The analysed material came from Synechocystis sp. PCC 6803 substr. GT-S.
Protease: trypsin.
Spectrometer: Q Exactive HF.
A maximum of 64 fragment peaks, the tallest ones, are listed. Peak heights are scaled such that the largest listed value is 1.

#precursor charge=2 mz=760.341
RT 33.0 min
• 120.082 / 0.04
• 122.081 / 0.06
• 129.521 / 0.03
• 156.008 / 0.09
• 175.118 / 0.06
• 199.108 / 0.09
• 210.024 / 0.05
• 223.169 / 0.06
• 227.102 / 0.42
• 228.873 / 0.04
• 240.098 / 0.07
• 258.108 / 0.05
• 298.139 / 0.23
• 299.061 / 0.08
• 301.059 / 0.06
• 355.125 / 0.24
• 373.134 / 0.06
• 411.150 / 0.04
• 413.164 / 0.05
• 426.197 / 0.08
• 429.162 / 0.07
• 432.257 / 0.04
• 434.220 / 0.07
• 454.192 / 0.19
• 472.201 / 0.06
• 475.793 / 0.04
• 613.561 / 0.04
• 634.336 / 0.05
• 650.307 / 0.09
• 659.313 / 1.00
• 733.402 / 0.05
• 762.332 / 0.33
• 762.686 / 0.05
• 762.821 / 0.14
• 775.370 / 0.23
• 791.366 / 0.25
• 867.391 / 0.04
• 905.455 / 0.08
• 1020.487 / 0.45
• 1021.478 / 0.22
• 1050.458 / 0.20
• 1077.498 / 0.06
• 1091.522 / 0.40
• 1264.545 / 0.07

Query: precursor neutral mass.
The value is 1518.667 Da, the product of (m/z − 1.00728) and 2.

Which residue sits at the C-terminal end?
K = lysine.

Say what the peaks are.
{"434.22": "y4", "634.34": "y6 +SL", "733.40": "y7 +V", "905.46": "y9 +GD", "1020.49": "y10 +N(+0.98)", "1091.52": "y11 +A", "659.31": "y13^2 +PE", "429.16": "b4", "650.31": "y13-18^2", "411.15": "b4-18", "298.14": "int PEA", "373.13": "int EAN(+0.98)G", "413.16": "int PEAN(+0.98)"}

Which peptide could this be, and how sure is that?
{"DSPEAN(+0.98)GDVSLTGEK": "secure"}

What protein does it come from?
Ferredoxin-dependent glutamate synthase 2 (gltS, P55038), residues 1537 to 1551.